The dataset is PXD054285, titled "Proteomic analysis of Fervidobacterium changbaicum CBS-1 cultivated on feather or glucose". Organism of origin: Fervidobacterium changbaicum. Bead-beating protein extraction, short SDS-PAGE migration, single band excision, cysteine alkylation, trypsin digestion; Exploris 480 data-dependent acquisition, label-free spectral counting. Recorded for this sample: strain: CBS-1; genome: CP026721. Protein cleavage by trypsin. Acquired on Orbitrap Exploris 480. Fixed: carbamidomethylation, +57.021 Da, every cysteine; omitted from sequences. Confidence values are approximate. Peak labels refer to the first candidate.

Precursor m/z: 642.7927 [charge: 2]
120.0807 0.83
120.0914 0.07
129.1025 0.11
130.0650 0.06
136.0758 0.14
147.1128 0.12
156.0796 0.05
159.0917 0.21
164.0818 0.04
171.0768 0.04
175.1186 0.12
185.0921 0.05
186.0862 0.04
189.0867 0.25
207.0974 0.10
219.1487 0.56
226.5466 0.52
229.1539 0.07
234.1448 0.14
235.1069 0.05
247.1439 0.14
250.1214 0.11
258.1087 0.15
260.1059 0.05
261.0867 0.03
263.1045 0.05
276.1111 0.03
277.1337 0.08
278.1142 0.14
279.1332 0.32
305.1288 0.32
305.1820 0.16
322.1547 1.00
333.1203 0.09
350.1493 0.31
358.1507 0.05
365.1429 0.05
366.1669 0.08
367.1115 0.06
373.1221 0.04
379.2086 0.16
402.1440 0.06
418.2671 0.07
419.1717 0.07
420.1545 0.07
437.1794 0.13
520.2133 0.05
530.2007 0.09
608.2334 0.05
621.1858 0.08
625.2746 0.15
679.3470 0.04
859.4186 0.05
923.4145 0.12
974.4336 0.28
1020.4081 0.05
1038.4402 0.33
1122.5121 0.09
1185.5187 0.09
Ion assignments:
120.0807,imm. F
129.1025,y1-H2O
147.1128,y1
219.1487,a2
234.1448,y2
247.1439,b2
305.1820,y3
418.2671,y4
679.3470,y6
859.4186,y8-CH4SO
923.4145,y8
1038.4402,y9
1185.5187,y10
Candidate peptides:
#1 VFDDENM[+15.9949]IASK 99%
Mods: oxidation on M7
Chemical formula: C54H85N13O21S
Mass error: +0.4 ppm
Matched intensity: 31%
Cleavages seen: 8 of 10
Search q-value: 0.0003
From protein: Probable butyrate kinase (buk, A0ABX5QPX2)
Residues: 17-27
Species: Fervidobacterium changbaicum
Neutral mass: 1283.571 Da